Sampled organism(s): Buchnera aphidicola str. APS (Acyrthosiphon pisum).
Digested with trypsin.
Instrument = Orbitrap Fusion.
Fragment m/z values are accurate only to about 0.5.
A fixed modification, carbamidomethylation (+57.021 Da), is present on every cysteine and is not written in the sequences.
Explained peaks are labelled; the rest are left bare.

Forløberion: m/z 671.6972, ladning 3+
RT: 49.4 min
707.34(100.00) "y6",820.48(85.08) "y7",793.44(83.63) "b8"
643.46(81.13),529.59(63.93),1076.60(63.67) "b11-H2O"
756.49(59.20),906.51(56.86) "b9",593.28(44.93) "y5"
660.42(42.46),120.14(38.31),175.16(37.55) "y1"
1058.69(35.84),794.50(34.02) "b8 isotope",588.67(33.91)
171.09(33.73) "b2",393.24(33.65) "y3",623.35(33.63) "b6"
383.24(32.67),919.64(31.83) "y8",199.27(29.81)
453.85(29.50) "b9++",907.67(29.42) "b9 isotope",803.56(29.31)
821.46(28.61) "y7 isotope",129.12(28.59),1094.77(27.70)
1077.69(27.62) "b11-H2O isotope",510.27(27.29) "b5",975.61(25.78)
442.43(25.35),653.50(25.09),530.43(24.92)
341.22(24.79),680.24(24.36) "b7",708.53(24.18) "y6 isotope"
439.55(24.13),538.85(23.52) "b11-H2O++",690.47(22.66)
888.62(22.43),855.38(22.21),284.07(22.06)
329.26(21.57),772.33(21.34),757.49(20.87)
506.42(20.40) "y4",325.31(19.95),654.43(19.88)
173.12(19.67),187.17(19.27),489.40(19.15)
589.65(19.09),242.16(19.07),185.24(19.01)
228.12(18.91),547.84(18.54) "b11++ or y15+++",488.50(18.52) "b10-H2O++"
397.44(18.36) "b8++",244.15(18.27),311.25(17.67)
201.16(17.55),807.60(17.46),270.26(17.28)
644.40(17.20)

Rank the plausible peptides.
VASDHIGILSTVINSLAM[+15.9949]R [99%]

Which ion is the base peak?
The annotation at m/z 707.34 is y6, which stands for the last 6 residues (NSLAMR), charge 1+.